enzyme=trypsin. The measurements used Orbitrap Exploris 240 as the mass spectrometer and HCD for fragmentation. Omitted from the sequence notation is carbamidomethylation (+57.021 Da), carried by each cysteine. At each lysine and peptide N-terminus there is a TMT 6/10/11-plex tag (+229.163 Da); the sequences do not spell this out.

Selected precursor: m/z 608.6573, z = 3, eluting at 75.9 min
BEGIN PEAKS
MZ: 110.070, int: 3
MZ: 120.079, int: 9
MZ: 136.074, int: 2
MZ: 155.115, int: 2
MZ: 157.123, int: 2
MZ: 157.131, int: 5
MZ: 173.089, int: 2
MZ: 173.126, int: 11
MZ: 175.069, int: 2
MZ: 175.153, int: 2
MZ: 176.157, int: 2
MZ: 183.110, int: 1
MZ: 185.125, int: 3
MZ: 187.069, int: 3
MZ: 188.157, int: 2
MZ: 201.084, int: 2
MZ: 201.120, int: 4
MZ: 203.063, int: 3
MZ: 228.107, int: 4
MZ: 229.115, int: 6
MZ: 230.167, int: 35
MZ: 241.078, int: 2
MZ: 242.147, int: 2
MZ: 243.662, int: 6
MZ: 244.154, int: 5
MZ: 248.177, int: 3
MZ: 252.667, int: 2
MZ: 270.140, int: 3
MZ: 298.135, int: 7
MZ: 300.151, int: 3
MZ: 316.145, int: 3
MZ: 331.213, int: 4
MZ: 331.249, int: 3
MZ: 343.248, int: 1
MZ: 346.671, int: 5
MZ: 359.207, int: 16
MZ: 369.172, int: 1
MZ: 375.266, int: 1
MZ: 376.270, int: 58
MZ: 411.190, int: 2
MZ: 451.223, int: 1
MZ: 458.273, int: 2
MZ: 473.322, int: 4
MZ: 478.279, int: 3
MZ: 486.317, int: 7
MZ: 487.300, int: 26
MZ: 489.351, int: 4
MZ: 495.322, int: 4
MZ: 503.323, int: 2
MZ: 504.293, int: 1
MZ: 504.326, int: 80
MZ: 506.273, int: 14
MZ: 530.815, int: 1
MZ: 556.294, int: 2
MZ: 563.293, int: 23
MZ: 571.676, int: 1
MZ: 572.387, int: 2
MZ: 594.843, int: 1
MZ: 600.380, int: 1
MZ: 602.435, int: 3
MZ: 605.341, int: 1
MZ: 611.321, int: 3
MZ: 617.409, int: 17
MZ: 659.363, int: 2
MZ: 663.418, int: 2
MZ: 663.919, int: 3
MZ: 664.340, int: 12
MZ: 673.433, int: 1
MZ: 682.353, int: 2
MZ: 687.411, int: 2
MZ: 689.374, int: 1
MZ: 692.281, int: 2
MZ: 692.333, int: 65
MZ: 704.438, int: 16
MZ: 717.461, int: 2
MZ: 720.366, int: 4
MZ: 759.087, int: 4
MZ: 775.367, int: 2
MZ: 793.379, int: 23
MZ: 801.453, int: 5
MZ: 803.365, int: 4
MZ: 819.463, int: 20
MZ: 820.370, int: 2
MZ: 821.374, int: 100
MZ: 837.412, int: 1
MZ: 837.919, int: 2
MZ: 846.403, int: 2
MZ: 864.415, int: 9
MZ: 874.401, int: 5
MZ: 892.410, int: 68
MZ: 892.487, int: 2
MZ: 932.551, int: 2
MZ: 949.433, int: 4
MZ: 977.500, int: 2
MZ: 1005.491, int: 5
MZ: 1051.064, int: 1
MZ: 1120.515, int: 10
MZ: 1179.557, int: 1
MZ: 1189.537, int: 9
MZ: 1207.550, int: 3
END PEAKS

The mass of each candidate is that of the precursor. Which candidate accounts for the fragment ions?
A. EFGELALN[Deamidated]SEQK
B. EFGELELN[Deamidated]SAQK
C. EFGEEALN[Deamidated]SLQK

(C)
Count the b and y ions that match: 7 for A, 7 for B and 16 for C.

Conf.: 99%
Assignments: 120.079 immonium F, 157.131 AL-CO internal, 173.089 EA-CO internal, 173.126 SL-CO internal, 175.069 N[Deamidated]S-CO internal, 183.110 SL-H2O internal, 185.125 AL internal, 187.069 GE internal, 201.084 EA internal, 201.120 SL internal, 203.063 N[Deamidated]S internal, 229.115 LN[Deamidated] internal, 230.167 tag ion, 242.147 LQ internal, 244.154 y2-NH3++, 252.667 y2++, 298.135 LN[Deamidated]S-H2O internal, 300.151 ALN[Deamidated] internal, 316.145 LN[Deamidated]S internal, 331.213 a1+, 359.207 b1+, 376.270 y1+, 478.279 a2+, 486.317 y2-H2O+, 487.300 y2-NH3+, 504.326 y2+, 506.273 b2+, 563.293 b3+, 600.380 y3-NH3+, 617.409 y3+, 664.340 a4+, 687.411 y4-NH3+, 692.333 b4+, 704.438 y4+, 793.379 a5+, 801.453 y5-H2O+, 803.365 b5-H2O+, 819.463 y5+, 821.374 b5+, 864.415 a6+, 874.401 b6-H2O+, 892.410 b6+, 932.551 y6+, 977.500 a7+, 1005.491 b7+, 1120.515 b8+, 1179.557 a9+, 1189.537 b9-H2O+, 1207.550 b9+